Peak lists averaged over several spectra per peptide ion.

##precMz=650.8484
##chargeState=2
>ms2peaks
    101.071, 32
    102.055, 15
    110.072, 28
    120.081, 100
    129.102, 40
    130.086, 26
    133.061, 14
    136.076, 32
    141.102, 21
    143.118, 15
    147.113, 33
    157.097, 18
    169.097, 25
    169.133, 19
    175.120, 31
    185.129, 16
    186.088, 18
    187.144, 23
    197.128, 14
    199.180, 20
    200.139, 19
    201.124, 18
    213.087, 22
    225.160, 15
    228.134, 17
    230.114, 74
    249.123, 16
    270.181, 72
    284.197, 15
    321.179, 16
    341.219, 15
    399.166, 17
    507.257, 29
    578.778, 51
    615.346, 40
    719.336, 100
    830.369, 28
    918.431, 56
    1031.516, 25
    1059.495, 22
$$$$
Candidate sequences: {"VGIIAQPDWSSK": 0.99}
Chemical formula: C59H93N15O18
Calculated mass: 1299.6823 Da
Cleavages seen: 7 of 11
Annotation: y6 = 719.336, b3 = 270.181, y8 = 918.431, a2 = 129.102, y1 = 147.113, imm(Q) = 101.071, y4 = 507.257, y7-NH3 = 830.369, y1-NH3 = 130.086, y9 = 1031.516, b2 = 157.097, int. PDW = 399.166, y3 = 321.179, int. GII = 284.197

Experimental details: The sample comes from Escherichia coli. The spectra were recorded with HCD fragmentation.